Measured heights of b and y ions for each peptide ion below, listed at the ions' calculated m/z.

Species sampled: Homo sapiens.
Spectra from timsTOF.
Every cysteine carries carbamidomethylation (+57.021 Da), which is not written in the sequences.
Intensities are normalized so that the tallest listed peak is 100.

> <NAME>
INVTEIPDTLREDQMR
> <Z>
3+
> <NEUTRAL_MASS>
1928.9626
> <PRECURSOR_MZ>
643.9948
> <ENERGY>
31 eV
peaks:
228.134;32 b2
327.203;21 b3
428.250;29 b4
434.218;40 y3
524.764;58 y8^2
549.245;19 y4
557.293;31 b5
630.804;36 y10^2
670.377;19 b6
687.346;100 y11^2
751.867;34 y12^2
802.391;46 y13^2
851.925;81 y14^2
908.947;43 y15^2

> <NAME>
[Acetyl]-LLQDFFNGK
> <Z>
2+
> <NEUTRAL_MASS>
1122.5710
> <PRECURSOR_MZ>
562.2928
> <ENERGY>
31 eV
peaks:
204.134;63 y2
269.186;29 b2
318.177;23 y3
397.245;23 b3
465.246;24 y4
512.271;44 b4
612.314;44 y5
659.340;26 b5
727.341;78 y6
855.400;100 y7
968.484;16 y8

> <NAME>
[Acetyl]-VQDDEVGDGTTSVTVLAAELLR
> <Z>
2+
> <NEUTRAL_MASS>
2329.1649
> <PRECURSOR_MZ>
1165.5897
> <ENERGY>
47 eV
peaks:
288.203;48 y2
500.199;37 b4
530.330;53 y4
601.367;64 y5
629.241;48 b5
672.404;61 y6
728.310;32 b6
785.331;55 b7
785.488;100 y7
884.556;28 y8
900.358;14 b8
985.604;28 y9
1084.672;10 y10
1159.475;22 b11
1171.704;28 y11
1373.800;21 y13
1430.821;33 y14
1545.848;21 y15

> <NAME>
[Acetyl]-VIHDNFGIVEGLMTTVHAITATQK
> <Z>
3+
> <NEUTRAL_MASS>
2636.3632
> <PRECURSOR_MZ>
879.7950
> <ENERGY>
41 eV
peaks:
255.170;34 b2
392.229;47 b3
447.256;75 y4
484.780;54 y9^2
507.256;27 b4
535.304;86 y10^2
548.304;46 y5
583.796;54 b10^2
612.306;37 b11^2
621.299;68 b5
651.348;52 y12^2
661.388;43 y6
732.425;46 y7
768.367;52 b6
825.389;54 b7
869.484;22 y8
935.509;43 y18^2
938.473;46 b8
953.480;67 b17^2
988.999;26 b18^2
1037.542;33 b9
1045.541;33 b19^2
1066.064;49 y20^2
1069.600;23 y10
1123.578;60 y21^2
1166.584;28 b10
1170.648;34 y11
1182.107;25 b22^2
1192.107;100 y22^2
1223.605;15 b11
1246.136;24 b23^2
1301.688;27 y12
1336.690;43 b12

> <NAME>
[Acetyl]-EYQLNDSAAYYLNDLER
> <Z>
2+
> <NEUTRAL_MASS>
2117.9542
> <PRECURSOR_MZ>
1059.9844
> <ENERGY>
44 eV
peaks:
304.162;63 y2
335.124;82 b2
417.246;51 y3
463.182;71 b3
532.273;100 y4
576.266;56 b4
646.315;61 y5
690.309;56 b5
759.400;92 y6
805.336;47 b6
892.368;61 b7
922.463;97 y7
963.405;96 b8
1034.443;54 b9
1085.526;70 y8
1156.563;43 y9
1197.506;53 b10
1314.632;53 y11
1360.569;26 b11
1656.786;19 y14

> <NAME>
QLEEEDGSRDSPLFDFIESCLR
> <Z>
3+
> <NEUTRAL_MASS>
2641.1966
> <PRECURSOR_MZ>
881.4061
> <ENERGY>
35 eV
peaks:
288.203;78 y2
535.266;61 y4
650.324;54 y10^2
664.308;36 y5
698.850;25 y11^2
728.831;81 b13^2
742.366;95 y12^2
777.392;100 y6
802.365;55 b14^2
859.879;70 b15^2
924.461;52 y7
949.957;56 y16^2
989.955;48 b17^2
1039.488;45 y8
1136.513;55 y19^2
1186.556;30 y9
1201.034;63 y20^2
1456.655;27 b13

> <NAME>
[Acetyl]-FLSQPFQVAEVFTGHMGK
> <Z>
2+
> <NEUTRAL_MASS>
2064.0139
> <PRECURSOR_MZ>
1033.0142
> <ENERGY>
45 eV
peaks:
303.170;97 b2
390.202;61 b3
472.234;44 y4
518.261;35 b4
529.255;68 y5
615.314;100 b5
630.303;94 y6
762.382;43 b6
777.371;60 y7
876.440;61 y8
989.509;78 b8
1005.482;52 y9
1076.519;59 y10
1175.588;66 y11
1303.646;27 y12
1450.715;82 y13
1547.767;35 y14

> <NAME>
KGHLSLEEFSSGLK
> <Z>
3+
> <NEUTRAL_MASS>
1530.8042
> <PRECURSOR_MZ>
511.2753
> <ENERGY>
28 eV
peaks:
262.153;73 b5^2
317.218;27 y3
318.695;42 b6^2
323.183;34 b3
383.216;40 b7^2
404.250;28 y4
436.267;31 b4
447.738;54 b8^2
448.722;36 y8^2
491.282;63 y5
505.264;32 y9^2
521.272;30 b9^2
523.299;54 b5
548.780;33 y10^2
564.788;34 b10^2
636.383;27 b6
638.351;57 y6
693.357;53 b13^2
702.362;35 y13^2
765.425;22 b7
767.393;100 y7
894.468;34 b8
896.436;39 y8
1009.520;19 y9

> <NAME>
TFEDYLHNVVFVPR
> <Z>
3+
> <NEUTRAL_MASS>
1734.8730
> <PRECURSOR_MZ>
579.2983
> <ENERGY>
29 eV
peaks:
518.309;56 y4
617.377;75 y5
679.864;73 y11^2
744.386;82 y12^2
769.340;44 b6
817.920;33 y13^2
830.488;58 y7
906.399;17 b7
967.547;100 y8